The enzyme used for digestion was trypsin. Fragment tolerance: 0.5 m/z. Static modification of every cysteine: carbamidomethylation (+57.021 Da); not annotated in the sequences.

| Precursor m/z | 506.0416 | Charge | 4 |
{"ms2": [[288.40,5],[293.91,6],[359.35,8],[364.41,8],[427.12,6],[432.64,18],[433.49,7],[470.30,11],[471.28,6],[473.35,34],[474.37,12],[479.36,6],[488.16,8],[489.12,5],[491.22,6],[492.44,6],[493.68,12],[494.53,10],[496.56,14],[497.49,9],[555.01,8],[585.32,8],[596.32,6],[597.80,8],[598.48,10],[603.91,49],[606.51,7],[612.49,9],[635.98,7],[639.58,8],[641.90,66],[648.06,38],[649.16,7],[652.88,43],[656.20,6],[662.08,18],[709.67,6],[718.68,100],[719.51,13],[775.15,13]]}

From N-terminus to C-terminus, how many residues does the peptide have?
Length: 18 residues.

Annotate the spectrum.
288.40: y2+ +LR | 359.35: y3+ +A | 473.35: y4+ +N | 293.91: y5++ +L | 648.06: y12++ | 603.91: y16+++ | 470.30: b4+ | 598.48: b5+ +Q | 364.41: b6++ +E | 662.08: b12++ | 718.68: b13++ +L | 775.15: b14++ +L | 652.88: b12-H2O++ | 474.37: y4+ 13C

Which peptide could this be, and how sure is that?
1) VLKEQEPGRVEGLLNALR | 99%

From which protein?
CYRIA/CYRIB Rac1 binding domain-containing protein (A0A8W8L7E3), residues 358 to 375 (other genes whose proteins hold it: 3).

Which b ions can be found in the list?
b4, b5, b6, b12, b13 and b14.

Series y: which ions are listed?
y2, y3, y4, y5, y12 and y16.